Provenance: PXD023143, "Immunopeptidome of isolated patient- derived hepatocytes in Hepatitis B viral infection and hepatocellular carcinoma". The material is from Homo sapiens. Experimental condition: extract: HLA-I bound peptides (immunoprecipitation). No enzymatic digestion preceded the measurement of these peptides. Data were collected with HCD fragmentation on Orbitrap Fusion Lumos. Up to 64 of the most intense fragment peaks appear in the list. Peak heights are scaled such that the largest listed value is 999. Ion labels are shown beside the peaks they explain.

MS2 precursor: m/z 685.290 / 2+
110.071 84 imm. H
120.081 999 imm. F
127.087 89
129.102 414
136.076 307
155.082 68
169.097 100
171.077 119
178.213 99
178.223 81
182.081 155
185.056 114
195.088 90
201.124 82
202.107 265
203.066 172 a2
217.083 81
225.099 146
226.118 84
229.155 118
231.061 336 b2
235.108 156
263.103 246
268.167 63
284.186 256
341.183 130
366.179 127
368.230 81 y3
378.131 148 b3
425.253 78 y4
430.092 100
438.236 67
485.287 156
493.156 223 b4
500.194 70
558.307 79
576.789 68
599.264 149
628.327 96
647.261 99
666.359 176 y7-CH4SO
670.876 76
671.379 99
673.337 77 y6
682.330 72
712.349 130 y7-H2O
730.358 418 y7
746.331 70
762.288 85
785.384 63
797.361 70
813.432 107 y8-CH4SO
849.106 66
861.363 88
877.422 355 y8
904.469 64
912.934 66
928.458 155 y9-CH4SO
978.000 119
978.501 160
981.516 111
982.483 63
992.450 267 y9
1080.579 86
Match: DDFDFGTM[Oxidation]GHVI (confidence 99%)
Modified residues: oxidation on M8; Explained intensity: 40%; From protein: NAD(P) transhydrogenase, mitochondrial (NNT, Q13423); Taxon: Homo sapiens; Stretches of unproven order: T7-M8, H10-I12